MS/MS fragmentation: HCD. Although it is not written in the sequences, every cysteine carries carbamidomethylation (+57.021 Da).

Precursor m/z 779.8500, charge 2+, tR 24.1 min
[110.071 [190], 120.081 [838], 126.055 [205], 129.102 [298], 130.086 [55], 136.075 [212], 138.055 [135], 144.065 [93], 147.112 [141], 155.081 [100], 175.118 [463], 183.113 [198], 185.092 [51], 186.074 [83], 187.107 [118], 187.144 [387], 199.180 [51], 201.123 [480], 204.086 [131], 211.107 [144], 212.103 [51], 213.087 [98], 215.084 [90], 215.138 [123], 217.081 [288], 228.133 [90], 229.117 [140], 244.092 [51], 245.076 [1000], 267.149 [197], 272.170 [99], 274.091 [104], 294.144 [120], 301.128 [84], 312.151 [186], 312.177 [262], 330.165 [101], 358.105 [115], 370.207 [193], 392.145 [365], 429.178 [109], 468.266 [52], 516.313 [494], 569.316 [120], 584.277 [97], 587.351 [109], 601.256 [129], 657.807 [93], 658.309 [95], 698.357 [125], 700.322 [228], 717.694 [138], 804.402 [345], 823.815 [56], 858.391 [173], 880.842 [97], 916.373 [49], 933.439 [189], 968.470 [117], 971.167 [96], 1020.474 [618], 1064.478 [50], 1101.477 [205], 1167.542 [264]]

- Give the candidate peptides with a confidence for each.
  DEFFSEGCAPGSKK
Conf.: almost certain, 99%

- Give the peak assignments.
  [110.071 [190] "none", 120.081 [838] "Imm-F", 126.055 [205] "none", 129.102 [298] "y1-H2O", 130.086 [55] "y1-NH3", 136.075 [212] "none", 138.055 [135] "none", 144.065 [93] "none", 147.112 [141] "y1", 155.081 [100] "internal-PG", 175.118 [463] "none", 183.113 [198] "none", 185.092 [51] "none", 186.074 [83] "none", 187.107 [118] "none", 187.144 [387] "none", 199.180 [51] "none", 201.123 [480] "none", 204.086 [131] "none", 211.107 [144] "none", 212.103 [51] "none", 213.087 [98] "none", 215.084 [90] "none", 215.138 [123] "none", 217.081 [288] "a2", 228.133 [90] "none", 229.117 [140] "none", 244.092 [51] "none", 245.076 [1000] "b2", 267.149 [197] "none", 272.170 [99] "none", 274.091 [104] "none", 294.144 [120] "none", 301.128 [84] "none", 312.151 [186] "none", 312.177 [262] "none", 330.165 [101] "none", 358.105 [115] "none", 370.207 [193] "internal-PGSK", 392.145 [365] "b3", 429.178 [109] "none", 468.266 [52] "none", 516.313 [494] "y5", 569.316 [120] "none", 584.277 [97] "y11++", 587.351 [109] "y6", 601.256 [129] "none", 657.807 [93] "y12++", 658.309 [95] "y12++ isotope", 698.357 [125] "none", 700.322 [228] "none", 717.694 [138] "none", 804.402 [345] "y8", 823.815 [56] "none", 858.391 [173] "none", 880.842 [97] "none", 916.373 [49] "none", 933.439 [189] "y9", 968.470 [117] "none", 971.167 [96] "none", 1020.474 [618] "y10", 1064.478 [50] "none", 1101.477 [205] "none", 1167.542 [264] "y11"]

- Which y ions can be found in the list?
  y1, y5, y6, y8, y9, y10, y11 and y12.